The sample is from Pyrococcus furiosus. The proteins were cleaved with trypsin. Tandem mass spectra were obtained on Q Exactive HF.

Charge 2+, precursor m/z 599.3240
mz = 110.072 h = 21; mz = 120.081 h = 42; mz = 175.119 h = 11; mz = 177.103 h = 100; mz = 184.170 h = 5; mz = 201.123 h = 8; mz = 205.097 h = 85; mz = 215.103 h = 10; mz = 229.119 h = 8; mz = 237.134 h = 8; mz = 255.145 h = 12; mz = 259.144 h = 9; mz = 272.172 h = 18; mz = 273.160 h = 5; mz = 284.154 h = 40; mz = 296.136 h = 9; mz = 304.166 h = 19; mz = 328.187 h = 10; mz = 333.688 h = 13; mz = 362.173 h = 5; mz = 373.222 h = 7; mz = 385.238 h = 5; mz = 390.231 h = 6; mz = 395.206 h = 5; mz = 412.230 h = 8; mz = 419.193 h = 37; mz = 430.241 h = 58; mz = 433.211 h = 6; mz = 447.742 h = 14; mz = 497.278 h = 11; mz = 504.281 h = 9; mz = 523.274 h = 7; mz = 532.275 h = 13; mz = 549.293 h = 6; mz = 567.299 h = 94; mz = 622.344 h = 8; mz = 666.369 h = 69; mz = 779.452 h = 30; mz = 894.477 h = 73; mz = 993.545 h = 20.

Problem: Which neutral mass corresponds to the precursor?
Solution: A neutral mass of 1196.633 Da follows from (m/z − 1.00728) × 2.

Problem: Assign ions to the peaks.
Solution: 175.119 = y1 +R; 272.172 = y2 +P; 373.222 = y3 +T; 430.241 = y4 +G; 567.299 = y5 +H; 284.154 = y5++; 666.369 = y6 +V; 333.688 = y6++; 779.452 = y7 +I; 390.231 = y7++; 894.477 = y8 +D; 447.742 = y8++; 993.545 = y9 +V; 497.278 = y9++; 205.097 = b2 +GF; 304.166 = b3 +V; 419.193 = b4 +D; 532.275 = b5 +I; 255.145 = y2-NH3; 412.230 = y4-H2O; 549.293 = y5-H2O; 177.103 = a2; 504.281 = a5; 201.123 = internal DI-CO; 215.103 = internal VD; 229.119 = internal DI; 237.134 = internal VH; 296.136 = internal HGT; 328.187 = internal VDI; 362.173 = internal FVD; 395.206 = internal VHGT; 110.072 = imm. H; 120.081 = imm. F

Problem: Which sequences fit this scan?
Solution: GFVDIVHGTPR
Confidence in the match: 0.99

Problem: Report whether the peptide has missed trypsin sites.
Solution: None present.